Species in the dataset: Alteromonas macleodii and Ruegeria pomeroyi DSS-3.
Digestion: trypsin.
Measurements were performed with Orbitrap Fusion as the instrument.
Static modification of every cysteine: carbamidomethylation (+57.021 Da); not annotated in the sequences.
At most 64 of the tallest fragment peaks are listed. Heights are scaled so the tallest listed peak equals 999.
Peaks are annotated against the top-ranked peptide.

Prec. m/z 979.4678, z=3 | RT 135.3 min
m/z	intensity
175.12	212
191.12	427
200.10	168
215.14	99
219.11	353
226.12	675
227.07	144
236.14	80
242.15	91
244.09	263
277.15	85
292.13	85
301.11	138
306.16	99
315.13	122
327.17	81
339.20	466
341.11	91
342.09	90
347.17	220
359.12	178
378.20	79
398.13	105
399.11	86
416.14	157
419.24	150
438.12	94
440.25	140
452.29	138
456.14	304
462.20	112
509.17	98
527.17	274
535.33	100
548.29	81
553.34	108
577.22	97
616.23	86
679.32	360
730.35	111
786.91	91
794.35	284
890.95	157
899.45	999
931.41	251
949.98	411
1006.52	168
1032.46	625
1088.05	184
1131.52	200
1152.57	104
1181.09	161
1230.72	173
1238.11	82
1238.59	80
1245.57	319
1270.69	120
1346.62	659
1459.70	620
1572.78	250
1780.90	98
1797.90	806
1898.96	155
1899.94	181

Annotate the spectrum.
175.12 is y1, 306.16 is y2, 419.24 is y3, 548.29 is y4, 679.32 is y5, 794.35 is y6, 931.41 is y7, 1032.46 is y8, 1131.52 is y9, 1245.57 is y10, 1346.62 is y11, 1459.70 is y12, 730.35 is y12++, 1572.78 is y13, 1797.90 is y15, 899.45 is y15++, 949.98 is y16++, 1006.52 is y17++, 1088.05 is y18++, 1238.11 is y22++, 219.11 is b2, 347.17 is b3, 462.20 is b4, 577.22 is b5, 890.95 is y15-NH3++, 616.23 is b6-H2O, 191.12 is a2, 200.10 is AQ internal, 215.14 is LT internal, 226.12 is PQ internal, 242.15 is QI internal, 244.09 is QD internal, 277.15 is YL internal, 292.13 is GAY internal, 301.11 is DGGA internal, 315.13 is AQD internal, 327.17 is TPQ internal, 339.20 is PQI internal, 359.12 is QDD internal, 378.20 is YLT internal, 416.14 is QDDG internal, 440.25 is LTPQ internal, 452.29 is PQIL internal, 553.34 is PQILT internal

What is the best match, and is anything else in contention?
#1 FAQDDGGAYLTPQILTNVTHDMEIMR [99%]

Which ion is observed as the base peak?
The peak at m/z 899.45 belongs to y15++, i.e. the last 15 residues (PQILTNVTHDMEIMR), charge 2+.

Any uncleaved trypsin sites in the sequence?
No site was missed.

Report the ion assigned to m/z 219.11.
Ion b2 is the peak at m/z 219.11: the first 2 residues (FA), charge 1+.

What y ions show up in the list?
y1, y2, y3, y4, y5, y6, y7, y8, y9, y10, y11, y12, y13, y15, y16, y17, y18 and y22.